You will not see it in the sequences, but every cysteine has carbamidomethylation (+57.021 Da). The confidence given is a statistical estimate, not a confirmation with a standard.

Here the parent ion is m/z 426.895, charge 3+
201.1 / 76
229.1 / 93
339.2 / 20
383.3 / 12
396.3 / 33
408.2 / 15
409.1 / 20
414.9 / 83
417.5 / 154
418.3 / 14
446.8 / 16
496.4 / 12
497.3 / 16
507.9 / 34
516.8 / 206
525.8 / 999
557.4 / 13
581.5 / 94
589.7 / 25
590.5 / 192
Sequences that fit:
1. VEGTTPHTITGR(+10.01)	99%
Modifications: a heavy SILAC label on R12 | Molecular formula: C47[13C]6H89N13[15N]4O19 | Calculated mass: 1277.6603 Da | Protein's organism: Staphylococcus aureus | Order taken from the database: G3-T5, P6-R12
Peak assignments: y10²⁺ (525.8), y10-H2O²⁺ (516.8), y11²⁺ (590.5), y11-H2O²⁺ (581.5), b2 (229.1), a2 (201.1), y7²⁺ (396.3)

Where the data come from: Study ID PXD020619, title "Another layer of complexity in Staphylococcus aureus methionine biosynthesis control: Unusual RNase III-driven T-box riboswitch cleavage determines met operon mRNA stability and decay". Material from Staphylococcus aureus subsp. aureus str. Newman was analysed. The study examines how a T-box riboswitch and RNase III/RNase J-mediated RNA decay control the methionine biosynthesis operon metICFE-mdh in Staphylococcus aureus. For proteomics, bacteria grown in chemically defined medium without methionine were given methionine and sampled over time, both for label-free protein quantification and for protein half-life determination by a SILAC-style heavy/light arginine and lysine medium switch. Enzymatic digestion was performed using trypsin. Method used for fragmentation: CID. Fragment m/z values are accurate only to about 0.5.